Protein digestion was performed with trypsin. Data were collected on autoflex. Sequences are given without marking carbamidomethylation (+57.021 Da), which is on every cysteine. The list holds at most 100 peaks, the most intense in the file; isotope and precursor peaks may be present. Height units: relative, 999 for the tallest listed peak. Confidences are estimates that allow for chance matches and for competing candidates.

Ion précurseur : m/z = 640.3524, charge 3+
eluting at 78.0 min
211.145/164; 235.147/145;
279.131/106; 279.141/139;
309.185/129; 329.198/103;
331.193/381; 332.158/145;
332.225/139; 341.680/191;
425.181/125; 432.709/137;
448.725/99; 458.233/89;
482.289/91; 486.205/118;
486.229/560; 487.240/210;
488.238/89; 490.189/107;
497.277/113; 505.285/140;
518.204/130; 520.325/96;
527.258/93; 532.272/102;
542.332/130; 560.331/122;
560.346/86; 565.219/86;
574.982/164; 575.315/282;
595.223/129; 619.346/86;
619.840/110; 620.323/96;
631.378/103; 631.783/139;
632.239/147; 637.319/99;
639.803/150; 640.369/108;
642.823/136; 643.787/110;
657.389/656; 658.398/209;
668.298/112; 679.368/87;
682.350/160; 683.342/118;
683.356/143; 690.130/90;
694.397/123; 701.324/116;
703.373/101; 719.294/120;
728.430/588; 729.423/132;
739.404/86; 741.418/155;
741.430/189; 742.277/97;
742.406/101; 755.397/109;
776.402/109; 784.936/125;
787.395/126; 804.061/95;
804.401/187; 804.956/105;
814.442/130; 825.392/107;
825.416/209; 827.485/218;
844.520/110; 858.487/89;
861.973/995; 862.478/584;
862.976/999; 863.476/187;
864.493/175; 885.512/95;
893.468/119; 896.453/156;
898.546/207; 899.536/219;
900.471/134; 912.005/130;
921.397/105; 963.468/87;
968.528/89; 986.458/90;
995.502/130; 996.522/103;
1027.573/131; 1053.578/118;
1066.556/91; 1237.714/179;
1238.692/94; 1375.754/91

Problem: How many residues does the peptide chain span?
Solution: It has 19 residues.

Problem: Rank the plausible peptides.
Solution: PVPGSPFPLEAVAPTKPSK
How sure: 99%

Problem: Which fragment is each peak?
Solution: y17++ 2nd isotope = 862.98; y17++ = 861.97; y6 = 657.39; y7 = 728.43; y17++ isotope = 862.48; internal PGSPF = 486.23; y3 = 331.19; y17+++ isotope = 575.32; y8 = 827.49; y6 isotope = 658.40; y9 = 898.55; y17++ 3rd isotope = 863.48; y12 = 1237.71; y17+++ = 574.98; b7 = 682.35; y14++ = 741.42; internal SPF = 332.16; b7 isotope = 683.36; y10-H2O++ = 505.29; y10 = 1027.57; y5-H2O = 542.33; y15++ = 784.94; y6++ = 329.20; y5 = 560.35